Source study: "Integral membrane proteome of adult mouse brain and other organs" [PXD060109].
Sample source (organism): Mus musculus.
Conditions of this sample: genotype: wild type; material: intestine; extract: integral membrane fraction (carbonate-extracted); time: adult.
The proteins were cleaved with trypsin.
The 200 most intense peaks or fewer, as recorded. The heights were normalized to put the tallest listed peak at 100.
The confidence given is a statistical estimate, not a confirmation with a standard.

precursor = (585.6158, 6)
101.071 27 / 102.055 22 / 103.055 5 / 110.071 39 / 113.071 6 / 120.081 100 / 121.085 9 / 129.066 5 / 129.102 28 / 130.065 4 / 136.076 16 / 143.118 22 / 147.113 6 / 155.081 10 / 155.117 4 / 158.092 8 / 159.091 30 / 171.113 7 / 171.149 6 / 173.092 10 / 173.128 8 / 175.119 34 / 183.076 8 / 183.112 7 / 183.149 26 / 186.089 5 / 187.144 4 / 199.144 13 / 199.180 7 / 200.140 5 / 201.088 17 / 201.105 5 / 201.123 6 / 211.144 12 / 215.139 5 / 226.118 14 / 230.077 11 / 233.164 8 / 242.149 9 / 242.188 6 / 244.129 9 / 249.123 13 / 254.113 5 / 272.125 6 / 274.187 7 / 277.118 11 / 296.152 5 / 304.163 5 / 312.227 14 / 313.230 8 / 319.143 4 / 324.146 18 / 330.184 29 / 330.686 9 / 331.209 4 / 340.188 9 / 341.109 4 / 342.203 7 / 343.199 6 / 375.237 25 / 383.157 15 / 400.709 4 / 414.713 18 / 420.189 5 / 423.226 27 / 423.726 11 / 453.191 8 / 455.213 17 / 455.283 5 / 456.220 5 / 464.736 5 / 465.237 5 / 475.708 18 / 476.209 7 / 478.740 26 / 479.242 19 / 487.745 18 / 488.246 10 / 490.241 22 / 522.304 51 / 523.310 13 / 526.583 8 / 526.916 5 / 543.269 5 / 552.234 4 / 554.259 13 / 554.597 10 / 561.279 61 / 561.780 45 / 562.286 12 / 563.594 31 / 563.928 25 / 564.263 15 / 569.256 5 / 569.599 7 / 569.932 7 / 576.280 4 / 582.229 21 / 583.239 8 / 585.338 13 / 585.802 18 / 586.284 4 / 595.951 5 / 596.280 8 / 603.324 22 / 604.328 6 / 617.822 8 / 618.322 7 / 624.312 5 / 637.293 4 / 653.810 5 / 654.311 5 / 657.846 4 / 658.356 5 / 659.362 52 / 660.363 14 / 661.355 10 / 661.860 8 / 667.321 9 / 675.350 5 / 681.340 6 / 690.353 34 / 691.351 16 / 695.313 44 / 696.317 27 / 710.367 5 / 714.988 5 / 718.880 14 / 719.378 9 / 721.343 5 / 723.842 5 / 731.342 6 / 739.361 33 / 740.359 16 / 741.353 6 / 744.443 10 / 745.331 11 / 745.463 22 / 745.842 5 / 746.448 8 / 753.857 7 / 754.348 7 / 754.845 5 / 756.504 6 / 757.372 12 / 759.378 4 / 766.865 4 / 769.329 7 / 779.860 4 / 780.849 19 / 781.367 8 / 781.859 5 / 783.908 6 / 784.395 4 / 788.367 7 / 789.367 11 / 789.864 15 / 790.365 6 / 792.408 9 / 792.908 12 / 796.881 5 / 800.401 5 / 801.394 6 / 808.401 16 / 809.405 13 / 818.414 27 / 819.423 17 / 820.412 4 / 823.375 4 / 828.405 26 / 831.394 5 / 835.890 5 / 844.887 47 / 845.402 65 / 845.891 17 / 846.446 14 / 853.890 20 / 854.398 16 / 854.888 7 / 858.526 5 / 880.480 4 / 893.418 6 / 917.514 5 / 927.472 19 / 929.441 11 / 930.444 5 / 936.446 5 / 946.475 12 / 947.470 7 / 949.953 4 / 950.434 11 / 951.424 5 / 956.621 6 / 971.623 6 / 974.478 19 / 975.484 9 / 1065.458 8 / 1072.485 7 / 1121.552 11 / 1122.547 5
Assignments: 175.119 [y1], 274.187 [y2], 375.237 [y3], 522.304 [y4], 659.362 [y5], 330.184 [y5 2+], 423.226 [y6 2+], 974.478 [y7], 487.745 [y7 2+], 1121.552 [y8], 561.279 [y8 2+], 617.822 [y9 2+], 796.881 [y12 2+], 201.088 [b2], 272.125 [b3], 757.372 [b7], 754.348 [b13 2+], 789.864 [b14 2+], 853.890 [b15 2+], 569.599 [b15 3+], 158.092 [y1-NH3], 828.405 [y6-NH3], 414.713 [y6-NH3 2+], 478.740 [y7-H2O 2+], 723.842 [y11-NH3 2+], 788.367 [y12-NH3 2+], 183.076 [b2-H2O], 254.113 [b3-H2O], 383.157 [b4-H2O], 739.361 [b7-H2O], 745.331 [b13-H2O 2+], 780.849 [b14-H2O 2+], 844.887 [b15-H2O 2+], 893.418 [b16-H2O 2+], 949.953 [b17-H2O 2+], 950.434 [b17-NH3 2+], 1072.485 [b19-NH3 2+], 102.055 [a1], 173.092 [a2], 244.129 [a3], 173.128 [internal TV-CO], 183.112 [internal TV-H2O], 183.149 [internal PL-CO], 201.123 [internal TV], 211.144 [internal PL], 226.118 [internal QP], 230.077 [internal DN], 242.188 [internal LK], 249.123 [internal FT], 277.118 [internal FE], 340.188 [internal PLE], 455.213 [internal PLED], 569.256 [internal PLEDN], 576.280 [internal LFEW], 101.071 [Imm-Q], 110.071 [Imm-H], 120.081 [Imm-F], 136.076 [Imm-Y], 159.091 [Imm-W], 121.085 [Imm-F 13C], 330.686 [y5 2+ 13C], 423.726 [y6 2+ 13C], 456.220 [internal PLED 13C], 479.242 [y7-H2O 2+ 13C], 488.246 [y7 2+ 13C], 523.310 [y4 13C], 561.780 [y8 2+ 13C], 562.286 [y8 2+ 13C2], 569.932 [b15 3+ 13C], 618.322 [y9 2+ 13C], 660.363 [y5 13C], 740.359 [b7-H2O 13C], 754.845 [b13 2+ 13C], 790.365 [b14 2+ 13C], 854.398 [b15 2+ 13C], 975.484 [y7 13C], 1122.547 [y8 13C]
Plausible peptides:
#1 EAAELKDPTDHYHAQPLEDNLFEWHFTVR: near certain
Modifications: none
Chemical formula: C159H226N42O49
Monoisotopic mass: 3507.6484 Da
Error: +0.8 ppm
Cleavages seen: 16 of 28
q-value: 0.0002
Species: Mus musculus
Observed mass: 3507.651 Da
Likely co-fragmented peptide: HWEEILQQSLWER [z=3] - 304.163 [y2], 324.146 [b2], 453.191 [b3], 490.241 [y3], 582.229 [b4], 603.324 [y4], 690.353 [y5], 695.313 [b5], 808.401 [b6], 818.414 [y6], 946.475 [y7]